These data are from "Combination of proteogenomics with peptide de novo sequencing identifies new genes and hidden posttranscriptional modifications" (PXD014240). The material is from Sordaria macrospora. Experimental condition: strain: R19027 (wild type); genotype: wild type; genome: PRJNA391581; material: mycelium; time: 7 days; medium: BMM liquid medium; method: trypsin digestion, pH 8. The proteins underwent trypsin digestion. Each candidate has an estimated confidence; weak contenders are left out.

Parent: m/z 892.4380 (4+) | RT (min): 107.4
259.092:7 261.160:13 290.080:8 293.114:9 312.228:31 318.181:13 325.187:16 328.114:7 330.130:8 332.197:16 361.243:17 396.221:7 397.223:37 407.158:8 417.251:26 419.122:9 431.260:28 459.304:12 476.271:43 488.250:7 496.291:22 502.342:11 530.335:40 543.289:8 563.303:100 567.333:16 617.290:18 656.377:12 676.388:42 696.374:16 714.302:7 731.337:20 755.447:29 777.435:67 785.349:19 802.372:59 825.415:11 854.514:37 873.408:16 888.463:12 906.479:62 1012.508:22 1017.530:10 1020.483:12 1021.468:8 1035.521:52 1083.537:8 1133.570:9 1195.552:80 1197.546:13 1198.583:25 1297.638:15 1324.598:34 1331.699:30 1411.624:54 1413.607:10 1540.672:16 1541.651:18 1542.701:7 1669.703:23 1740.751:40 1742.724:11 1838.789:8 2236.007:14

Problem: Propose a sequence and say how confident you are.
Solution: VVIFAPGAVYENAPLWVAEESEC(+57.02)EETLSDITK
Reliability: confident, 99%

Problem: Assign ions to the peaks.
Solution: 563.30 [y5] | 1195.55 [y10] | 777.44 [y7] | 906.48 [y8] | 1411.62 [y12] | 1035.52 [y9] | 476.27 [y4] | 676.39 [y6] | 530.34 [b5] | 1740.75 [y15] | 397.22 [internal-PLW] | 854.51 [b9] | 1324.60 [y11] | 312.23 [b3] | 1331.70 [b13] | 755.45 [b8] | 1669.70 [y14] | 496.29 [internal-PLWV] | 617.29 [internal-PGAVYE] | 361.24 [y3] | 1540.67 [y13] | 696.37 [internal-PLWVAE] | 567.33 [internal-PLWVA] | 332.20 [internal-IFA] | 325.19 [internal-PGAV] | 261.16 [internal-IF] | 888.46 [y8-18] | 502.34 [a5] | 419.12 [internal-EC(+57.02)E] | 293.11 [internal-YE] | 290.08 [internal-EC(+57.02)] | 330.13 [internal-AEE] | 407.16 [internal-YEN] | 488.25 [internal-PGAVY] | 259.09 [internal-EE] | 396.22 [internal-NAPL]

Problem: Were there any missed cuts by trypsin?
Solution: None were missed.